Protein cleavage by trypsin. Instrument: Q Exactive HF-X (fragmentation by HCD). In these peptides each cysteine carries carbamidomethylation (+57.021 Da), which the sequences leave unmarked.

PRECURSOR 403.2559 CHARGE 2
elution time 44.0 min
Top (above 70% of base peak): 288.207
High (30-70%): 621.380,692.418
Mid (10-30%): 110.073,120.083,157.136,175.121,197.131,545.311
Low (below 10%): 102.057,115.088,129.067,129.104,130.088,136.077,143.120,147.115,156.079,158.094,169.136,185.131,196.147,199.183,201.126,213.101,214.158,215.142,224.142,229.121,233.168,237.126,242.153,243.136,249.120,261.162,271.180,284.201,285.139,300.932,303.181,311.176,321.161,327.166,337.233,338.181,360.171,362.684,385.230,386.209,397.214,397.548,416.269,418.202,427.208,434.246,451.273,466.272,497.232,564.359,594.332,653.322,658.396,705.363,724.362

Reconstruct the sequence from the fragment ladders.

The neutral mass is 804.497 Da for the 2+ precursor at m/z 403.2559.

We read the y series from the C-terminus, starting from water plus a proton (19.018):
y1 175.121: +156.103 = R
y3 451.273: +276.152 = a gap that could be L/I + Y
y4 564.359: +113.086 = L/I
y5 621.380: +57.021 = G
y6 692.418: +71.038 = A
The whole peptide (MH+) lies 113.09 above the last y ion, matching L/I

The b series is read from the N-terminus and starts from a proton (1.007):
b2 185.131: +184.124 = a gap that could be A + L/I
b3 242.153: +57.022 = G

Together the steps give LAGL(276.152 Da)R, with each open stretch written as its mass. L stands for leucine or isoleucine, which have the same mass.

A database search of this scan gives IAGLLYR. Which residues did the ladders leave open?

Gap 276.152 -> LY (276.147)
Total: 804.486 Da calculated, 804.497 Da from the precursor.

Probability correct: 95%
Annotated peaks: 175.12 -> y1, 451.27 -> y3, 564.36 -> y4, 621.38 -> y5, 692.42 -> y6, 185.13 -> b2, 242.15 -> b3, 158.09 -> y1-NH3, 321.16 -> y2-NH3, 434.25 -> y3-NH3, 224.14 -> b3-H2O, 157.14 -> a2, 214.16 -> a3, 284.20 -> int. GLL, 136.08 -> imm. Y